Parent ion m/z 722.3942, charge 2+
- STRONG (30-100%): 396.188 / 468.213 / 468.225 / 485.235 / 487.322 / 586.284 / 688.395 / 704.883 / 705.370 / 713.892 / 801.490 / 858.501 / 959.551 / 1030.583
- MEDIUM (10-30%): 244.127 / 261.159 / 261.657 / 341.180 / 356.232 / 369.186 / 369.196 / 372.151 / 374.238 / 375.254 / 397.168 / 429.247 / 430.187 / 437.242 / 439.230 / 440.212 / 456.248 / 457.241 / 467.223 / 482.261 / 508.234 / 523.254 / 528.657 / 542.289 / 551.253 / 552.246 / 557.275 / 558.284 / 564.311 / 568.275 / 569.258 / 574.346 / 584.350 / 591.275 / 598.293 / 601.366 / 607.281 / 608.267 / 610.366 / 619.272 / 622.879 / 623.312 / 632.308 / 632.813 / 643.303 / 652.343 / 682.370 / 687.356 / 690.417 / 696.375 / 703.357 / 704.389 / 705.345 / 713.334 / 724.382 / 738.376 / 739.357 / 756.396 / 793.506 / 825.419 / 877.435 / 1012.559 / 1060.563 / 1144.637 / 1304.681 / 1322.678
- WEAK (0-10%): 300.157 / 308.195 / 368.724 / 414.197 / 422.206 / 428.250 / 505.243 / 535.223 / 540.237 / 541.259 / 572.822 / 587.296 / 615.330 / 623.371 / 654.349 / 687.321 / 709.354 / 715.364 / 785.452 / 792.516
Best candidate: EGLNATGISNLLNK (very high, 99%)
Modified residues: none
Elemental formula: C61H106N18O22
Calculated monoisotopic mass: 1442.7729 Da
Intensity explained: 48%
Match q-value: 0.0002
Protein's organism: Phocaeicola dorei
Order taken from the database: E1-L3, N13-K14
Peak annotations:
y2	261.159
y3	374.238
y4	487.322
y5	601.366
y6	688.395
y7	801.490
y8	858.501
y9	959.551
y10	1030.583
y11	1144.637
y11^2+	572.822
b3	300.157
b4	414.197
b5	485.235
b6	586.284
b7	643.303
b8	756.396
y2-NH3	244.127
y5-NH3	584.350
y10-H2O	1012.559
y11-NH3^2+	564.311
b4-H2O	396.188
b4-NH3	397.168
b5-H2O	467.223
b5-NH3	468.213
b6-H2O	568.275
b6-NH3	569.258
b8-H2O	738.376
b8-NH3	739.357
b9-H2O	825.419
a5	457.241
a6	558.284
precursor-NH3^2+	713.892
ISNL internal	428.250

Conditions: This sample is of Phocaeicola dorei CL02T00C15 origin. Recorded for this sample: strain: CL02T00C15; medium: SAB+ broth. Enzyme used for proteolysis: trypsin. Instrument = timsTOF Pro.